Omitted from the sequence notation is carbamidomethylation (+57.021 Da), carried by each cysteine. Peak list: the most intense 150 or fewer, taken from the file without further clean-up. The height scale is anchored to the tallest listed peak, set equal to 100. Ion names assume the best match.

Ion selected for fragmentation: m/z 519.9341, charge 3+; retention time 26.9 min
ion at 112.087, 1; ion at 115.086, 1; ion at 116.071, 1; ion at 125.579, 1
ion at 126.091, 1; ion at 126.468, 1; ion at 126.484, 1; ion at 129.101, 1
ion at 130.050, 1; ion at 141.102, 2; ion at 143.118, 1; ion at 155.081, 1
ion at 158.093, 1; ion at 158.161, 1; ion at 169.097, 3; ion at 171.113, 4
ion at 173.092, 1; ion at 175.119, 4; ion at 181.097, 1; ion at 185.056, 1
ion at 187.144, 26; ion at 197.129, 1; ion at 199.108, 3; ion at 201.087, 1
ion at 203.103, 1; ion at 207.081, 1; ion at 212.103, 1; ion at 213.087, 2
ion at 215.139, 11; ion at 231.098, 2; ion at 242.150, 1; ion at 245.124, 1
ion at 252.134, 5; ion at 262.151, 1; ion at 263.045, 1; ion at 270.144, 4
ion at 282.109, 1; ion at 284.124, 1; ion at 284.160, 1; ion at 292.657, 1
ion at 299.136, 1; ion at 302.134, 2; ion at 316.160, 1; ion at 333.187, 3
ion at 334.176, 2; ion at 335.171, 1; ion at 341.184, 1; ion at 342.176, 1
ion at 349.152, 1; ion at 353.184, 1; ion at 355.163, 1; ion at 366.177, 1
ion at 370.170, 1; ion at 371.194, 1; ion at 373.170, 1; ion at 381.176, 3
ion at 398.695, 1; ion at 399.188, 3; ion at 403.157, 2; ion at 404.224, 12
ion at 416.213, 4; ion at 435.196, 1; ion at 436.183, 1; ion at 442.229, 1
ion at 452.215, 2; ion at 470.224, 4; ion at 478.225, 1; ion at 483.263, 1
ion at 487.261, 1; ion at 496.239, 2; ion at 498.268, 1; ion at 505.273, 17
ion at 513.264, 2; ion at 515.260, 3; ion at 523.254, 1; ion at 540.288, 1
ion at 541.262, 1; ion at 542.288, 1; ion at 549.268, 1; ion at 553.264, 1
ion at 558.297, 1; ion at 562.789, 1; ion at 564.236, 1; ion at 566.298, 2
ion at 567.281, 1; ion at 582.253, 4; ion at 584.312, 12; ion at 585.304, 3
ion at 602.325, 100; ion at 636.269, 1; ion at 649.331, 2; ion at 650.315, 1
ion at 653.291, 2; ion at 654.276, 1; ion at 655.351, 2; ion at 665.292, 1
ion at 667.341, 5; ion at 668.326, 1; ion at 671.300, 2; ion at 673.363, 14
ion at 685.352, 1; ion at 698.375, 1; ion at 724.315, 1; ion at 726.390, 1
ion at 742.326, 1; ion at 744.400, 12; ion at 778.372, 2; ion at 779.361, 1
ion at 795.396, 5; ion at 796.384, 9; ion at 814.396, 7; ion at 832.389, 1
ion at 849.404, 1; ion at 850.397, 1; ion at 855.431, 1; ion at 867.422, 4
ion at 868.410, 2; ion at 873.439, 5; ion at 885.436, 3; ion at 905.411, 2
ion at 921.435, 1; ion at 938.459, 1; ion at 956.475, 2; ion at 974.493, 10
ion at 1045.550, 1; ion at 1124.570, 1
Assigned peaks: y6 (602.33), a2 (187.14), y5 (505.27), y7 (673.36), b6 (584.31), y8 (744.40), y4 (404.22), b2 (215.14), y10 (974.49), b8-H2O (796.38), b8 (814.40), b7-H2O (667.34), internal-PAT-H2O (252.13), y9 (873.44), b4 (416.21), y1 (175.12), b9-H2O (867.42), internal-PT-CO (171.11), internal-PAT (270.14), internal-PATEA (470.22), b9 (885.44), b4-NH3 (399.19), y3 (333.19), y6-NH3 (585.30), internal-PT (199.11), internal-PA (169.10), internal-TE-H2O (213.09), y7-H2O (655.35), internal-TE (231.10), internal-ATE (302.13), b10 (956.48), b5 (513.26), b6-H2O (566.30), internal-PA-CO (141.10), b5-NH3 (496.24), b9-NH3 (868.41), internal-AAPT (341.18), y12-H2O²⁺ (562.79), y5-H2O (487.26), b6-NH3 (567.28), internal-PT-H2O (181.10), y2 (262.15), y8-H2O (726.39), b7 (685.35), internal-PATEAA (541.26), internal-SNPA (370.17), internal-EA (201.09), y9-H2O (855.43), internal-AT (173.09), b7-NH3 (668.33), y2-NH3 (245.12), y6-H2O²⁺ (292.66), y12-H2O (1124.57), b10-H2O (938.46), internal-NP (212.10), internal-ATE-H2O (284.12), y1-NH3 (158.09), b3-H2O (284.16), y3-NH3 (316.16), internal-ATEA (373.17), internal-SNP (299.14), internal-TE-CO (203.10), internal-AT-H2O (155.08), R-NH3 immonium (112.09), b2-H2O (197.13)
ID: TLSNPATEAAPTAASR (confidence 99%)
Mods: none
Chemical formula: C64H108N20O25
Calculated mass: 1556.7794 Da
Error: +0.7 ppm
Share of listed intensity explained: 85%
Cleavages seen: 13 of 15
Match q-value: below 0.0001
Source protein: UBX domain-containing protein (SMACR_01455, A0A8S8ZTB5)
Protein's organism: Sordaria macrospora
Neutral mass: 1556.780 Da

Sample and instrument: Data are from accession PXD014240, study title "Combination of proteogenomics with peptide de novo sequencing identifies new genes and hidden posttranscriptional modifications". The sample under study is from Sordaria macrospora. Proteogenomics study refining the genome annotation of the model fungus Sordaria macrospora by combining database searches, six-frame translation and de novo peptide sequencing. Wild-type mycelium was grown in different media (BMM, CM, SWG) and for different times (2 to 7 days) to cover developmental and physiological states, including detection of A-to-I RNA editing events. Experimental condition: strain: R19027 (wild type); genotype: wild type; genome: PRJNA391581; material: mycelium; time: 7 days; medium: BMM liquid medium; method: trypsin digestion, pH 8. For digestion, trypsin was used.